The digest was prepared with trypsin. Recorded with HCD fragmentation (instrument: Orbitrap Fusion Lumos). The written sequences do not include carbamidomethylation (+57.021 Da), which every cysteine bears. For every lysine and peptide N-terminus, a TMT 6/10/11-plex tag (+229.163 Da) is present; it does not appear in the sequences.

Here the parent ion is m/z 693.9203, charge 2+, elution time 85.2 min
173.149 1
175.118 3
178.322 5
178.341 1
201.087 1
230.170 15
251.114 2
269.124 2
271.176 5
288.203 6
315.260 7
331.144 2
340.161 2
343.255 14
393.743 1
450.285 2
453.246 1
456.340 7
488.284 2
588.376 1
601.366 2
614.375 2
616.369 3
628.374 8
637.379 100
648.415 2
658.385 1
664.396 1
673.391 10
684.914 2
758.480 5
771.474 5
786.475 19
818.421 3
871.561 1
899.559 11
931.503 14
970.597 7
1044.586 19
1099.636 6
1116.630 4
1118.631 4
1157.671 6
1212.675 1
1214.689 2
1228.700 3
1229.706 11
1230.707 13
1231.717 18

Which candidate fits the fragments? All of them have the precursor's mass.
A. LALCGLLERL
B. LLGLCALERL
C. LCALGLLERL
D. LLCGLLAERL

Chosen: D (LLCGLLAERL). Looking at matched b and y ions, we get 6 for A, 10 for B, 6 for C and 15 for D.

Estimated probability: 0.99
Annotation:
AE internal 201.087
intact tag 230.170
y2-NH3 271.176
y2 288.203
a1 315.260
LCG internal 331.144
b1 343.255
b2 456.340
y4 488.284
a3 588.376
y5 601.366
b3 616.369
b9^2 628.374
b4 673.391
precursor-H2O^2 684.914
a5 758.480
y7 771.474
b5 786.475
a6 871.561
b6 899.559
y8 931.503
b7 970.597
y9 1044.586
b8 1099.636